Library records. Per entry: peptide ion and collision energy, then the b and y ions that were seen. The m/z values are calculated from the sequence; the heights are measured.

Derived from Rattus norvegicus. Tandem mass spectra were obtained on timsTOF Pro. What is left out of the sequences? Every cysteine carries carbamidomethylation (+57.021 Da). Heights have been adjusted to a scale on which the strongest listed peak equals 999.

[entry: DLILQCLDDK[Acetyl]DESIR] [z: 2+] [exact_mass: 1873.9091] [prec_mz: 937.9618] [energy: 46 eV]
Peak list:
455.286: 999 [b4]
342.202: 969 [b3]
619.305: 767 [y5]
229.118: 757 [b2]
504.278: 454 [y4]
1132.548: 434 [y9]
904.437: 414 [y7]
1256.619: 328 [b10]
1420.637: 323 [y11]
743.376: 313 [b6]
856.460: 313 [b7]
1019.464: 308 [y8]
1292.579: 308 [y10]
971.487: 288 [b8]
1086.514: 257 [b9]
375.235: 217 [y3]
1533.721: 207 [y12]
1371.646: 197 [b11]
583.345: 50 [b5]
789.410: 50 [y6]
$$$$

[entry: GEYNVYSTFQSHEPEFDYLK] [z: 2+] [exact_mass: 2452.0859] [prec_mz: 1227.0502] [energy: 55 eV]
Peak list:
423.260: 999 [y3]
538.287: 536 [y4]
350.135: 509 [b3]
813.341: 454 [b7]
1264.584: 427 [y10]
563.246: 400 [b5]
1061.457: 363 [b9]
1177.552: 363 [y9]
726.309: 245 [b6]
911.451: 91 [y7]
914.389: 82 [b8]
$$$$

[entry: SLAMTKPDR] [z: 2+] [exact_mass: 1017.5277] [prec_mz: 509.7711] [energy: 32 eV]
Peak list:
616.341: 999 [y5]
818.419: 910 [y7]
387.199: 739 [y3]
747.382: 712 [y6]
515.294: 399 [y4]
201.123: 304 [b2]
272.160: 204 [b3]
844.423: 157 [b8]
504.249: 115 [b5]
$$$$

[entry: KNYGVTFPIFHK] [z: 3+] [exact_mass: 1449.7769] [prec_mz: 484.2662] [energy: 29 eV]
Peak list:
641.377: 999 [y5]
562.298: 366 [b5]
652.843: 347 [b11++]
663.346: 328 [b6]
510.779: 320 [b9++]
544.324: 316 [y4]
321.192: 309 [y5++]
431.240: 309 [y3]
284.172: 266 [y2]
604.827: 251 [y10++]
810.414: 231 [b7]
788.445: 166 [y6]
463.230: 154 [b4]
889.493: 139 [y7]
$$$$

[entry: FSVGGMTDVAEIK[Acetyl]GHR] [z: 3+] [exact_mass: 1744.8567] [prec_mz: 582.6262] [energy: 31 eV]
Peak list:
1167.612: 999 [y10]
706.851: 964 [y13++]
756.385: 756 [y14++]
951.537: 747 [y8]
652.389: 721 [y5]
852.469: 591 [y7]
235.108: 556 [b2]
678.340: 539 [y12++]
369.199: 521 [y3]
1066.564: 504 [y9]
799.901: 495 [y15++]
334.176: 478 [b3]
649.830: 469 [y11++]
781.432: 443 [y6]
539.305: 209 [y4]
$$$$

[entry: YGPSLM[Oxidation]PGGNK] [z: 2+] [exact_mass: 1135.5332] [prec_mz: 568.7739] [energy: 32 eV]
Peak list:
261.156: 999 [y2]
665.296: 732 [b6]
318.177: 702 [y3]
916.456: 692 [y9]
732.371: 673 [y7]
819.403: 653 [y8]
518.261: 603 [b5]
619.287: 564 [y6]
973.477: 475 [y10]
472.251: 356 [y5]
405.177: 267 [b4]
$$$$

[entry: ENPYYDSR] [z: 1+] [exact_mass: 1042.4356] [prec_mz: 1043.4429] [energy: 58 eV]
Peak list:
504.209: 999 [b4]
800.357: 922 [y6]
914.400: 903 [y7]
377.178: 749 [y3]
540.241: 663 [y4]
667.272: 653 [b5]
262.151: 567 [y2]
$$$$

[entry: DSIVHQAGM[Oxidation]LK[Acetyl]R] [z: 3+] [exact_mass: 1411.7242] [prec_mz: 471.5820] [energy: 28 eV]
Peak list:
861.461: 999 [y7]
458.309: 962 [y3]
331.686: 633 [y5++]
549.298: 627 [y9++]
552.278: 602 [b5]
808.395: 571 [b8]
605.840: 559 [y10++]
605.344: 546 [y4]
303.176: 496 [y4++]
649.356: 490 [y11++]
345.224: 440 [y2]
499.764: 403 [y8++]
662.365: 403 [y5]
751.373: 323 [b7]
680.336: 304 [b6]
733.403: 248 [y6]
998.520: 230 [y8]
$$$$